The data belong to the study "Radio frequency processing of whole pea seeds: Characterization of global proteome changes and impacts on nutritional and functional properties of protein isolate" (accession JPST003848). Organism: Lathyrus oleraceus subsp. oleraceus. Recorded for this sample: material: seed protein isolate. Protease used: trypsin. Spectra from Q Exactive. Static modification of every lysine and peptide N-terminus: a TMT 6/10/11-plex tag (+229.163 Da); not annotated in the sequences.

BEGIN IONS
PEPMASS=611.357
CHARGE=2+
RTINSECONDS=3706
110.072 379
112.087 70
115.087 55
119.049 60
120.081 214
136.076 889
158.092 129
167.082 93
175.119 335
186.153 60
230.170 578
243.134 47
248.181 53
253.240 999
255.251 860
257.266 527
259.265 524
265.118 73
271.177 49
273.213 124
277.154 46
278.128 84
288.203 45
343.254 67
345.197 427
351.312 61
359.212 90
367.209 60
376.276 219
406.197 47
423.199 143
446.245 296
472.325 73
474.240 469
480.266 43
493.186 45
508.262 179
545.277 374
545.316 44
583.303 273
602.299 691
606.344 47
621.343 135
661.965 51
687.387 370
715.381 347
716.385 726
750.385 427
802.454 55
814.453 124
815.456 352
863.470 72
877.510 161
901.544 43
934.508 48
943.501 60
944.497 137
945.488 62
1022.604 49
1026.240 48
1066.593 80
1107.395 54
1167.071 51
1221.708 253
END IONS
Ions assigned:
175.119 → y1
288.203 → y2
472.325 → y4
877.510 → y7
345.197 → b1
508.262 → b2
621.343 → b3
750.385 → b4
863.470 → b5
934.508 → b6
158.092 → y1-NH3
271.177 → y2-NH3
480.266 → a2
1221.708 → p
406.197 → internal YLE
112.087 → imm(R-NH3)
136.076 → imm(Y)
230.170 → intact tag
Match: DYLELALR (prob. 99%)
Modifications: only the fixed ones; Share of listed intensity explained: 29%; Backbone bonds with an ion: 7 of 7; Protein match: GB1/RHD3-type G domain-containing protein (KIW84_073022, A0A9D4VMI6); Order not fixed by the main ion series: none